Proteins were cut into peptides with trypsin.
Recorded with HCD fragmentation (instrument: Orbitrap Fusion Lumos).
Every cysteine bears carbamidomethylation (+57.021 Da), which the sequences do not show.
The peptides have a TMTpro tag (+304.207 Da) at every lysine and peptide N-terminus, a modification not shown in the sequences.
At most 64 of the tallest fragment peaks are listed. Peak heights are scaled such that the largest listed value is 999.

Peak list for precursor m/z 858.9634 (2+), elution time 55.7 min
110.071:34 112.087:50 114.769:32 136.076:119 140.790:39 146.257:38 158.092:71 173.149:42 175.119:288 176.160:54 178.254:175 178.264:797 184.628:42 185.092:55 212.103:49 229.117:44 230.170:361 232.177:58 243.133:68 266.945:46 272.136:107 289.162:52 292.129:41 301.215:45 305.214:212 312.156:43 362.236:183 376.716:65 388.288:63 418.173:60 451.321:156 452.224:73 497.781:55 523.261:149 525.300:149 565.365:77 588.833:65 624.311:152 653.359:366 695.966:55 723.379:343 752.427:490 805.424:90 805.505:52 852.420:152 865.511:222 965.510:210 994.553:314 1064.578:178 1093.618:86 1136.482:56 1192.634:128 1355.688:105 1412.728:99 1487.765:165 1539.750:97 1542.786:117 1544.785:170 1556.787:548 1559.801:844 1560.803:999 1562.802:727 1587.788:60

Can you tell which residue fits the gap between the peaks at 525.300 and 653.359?
A gap of 128.059 fits glutamine (Q), residue mass 128.059.

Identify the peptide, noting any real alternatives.
GYQVIEVTAYNR, probability 0.99

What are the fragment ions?
112.087 immonium R-NH3
136.076 immonium Y
158.092 y1-NH3
175.119 y1
272.136 y2-NH3
289.162 y2
305.214 cleaved tag
362.236 b1
452.224 y3
523.261 y4
525.300 b2
624.311 y5
653.359 b3
723.379 y6
752.427 b4
852.420 y7
865.511 b5
965.510 y8
994.553 b6
1064.578 y9
1093.618 b7
1192.634 y10
1355.688 y11

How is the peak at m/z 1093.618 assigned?
Identity of m/z 1093.618: b7 - the first 7 residues (GYQVIEV), charge 1+.